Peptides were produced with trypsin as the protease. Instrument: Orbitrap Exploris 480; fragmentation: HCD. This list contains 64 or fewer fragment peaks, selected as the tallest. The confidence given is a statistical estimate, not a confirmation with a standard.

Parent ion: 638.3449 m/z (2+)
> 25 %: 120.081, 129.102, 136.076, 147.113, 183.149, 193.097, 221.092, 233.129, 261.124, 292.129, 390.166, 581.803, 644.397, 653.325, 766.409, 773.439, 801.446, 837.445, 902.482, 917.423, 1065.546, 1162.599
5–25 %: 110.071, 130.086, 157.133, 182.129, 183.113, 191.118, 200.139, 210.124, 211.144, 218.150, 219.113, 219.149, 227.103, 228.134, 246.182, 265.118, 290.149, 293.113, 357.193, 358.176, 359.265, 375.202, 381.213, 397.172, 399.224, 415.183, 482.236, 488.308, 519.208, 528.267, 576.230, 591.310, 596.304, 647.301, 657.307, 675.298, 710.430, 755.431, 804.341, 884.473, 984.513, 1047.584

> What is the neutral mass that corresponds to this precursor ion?
1274.675 Da, found by subtracting 1.00728 from the m/z and multiplying the difference by 2.

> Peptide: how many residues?
11 residues.

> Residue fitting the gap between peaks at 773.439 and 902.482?
The residue mass of glutamate (E) is 129.043, which matches the gap of 129.043.

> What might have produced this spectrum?
IPYEEGVELVK
Probability: 99%

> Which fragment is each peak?
| m/z | ion |
|---|---|
| 147.113 | y1+ |
| 246.182 | y2+ |
| 359.265 | y3+ |
| 488.308 | y4+ |
| 644.397 | y6+ |
| 773.439 | y7+ |
| 902.482 | y8+ |
| 1065.546 | y9+ |
| 1162.599 | y10+ |
| 581.803 | y10++ |
| 211.144 | b2+ |
| 917.423 | b8+ |
| 129.102 | y1-H2O+ |
| 130.086 | y1-NH3+ |
| 755.431 | y7-H2O+ |
| 884.473 | y8-H2O+ |
| 183.149 | a2+ |
| 233.129 | internal PY-CO |
| 261.124 | internal PY |
| 265.118 | internal YE-CO |
| 293.113 | internal YE |
| 390.166 | internal PYE |
| 399.224 | internal GVEL |
| 415.183 | internal EEGV |
| 519.208 | internal PYEE |
| 576.230 | internal PYEEG |
| 675.298 | internal PYEEGV |
| 136.076 | Imm-Y |

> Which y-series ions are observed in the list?
y1, y2, y3, y4, y6, y7, y8, y9 and y10.

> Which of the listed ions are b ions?
b2 and b8.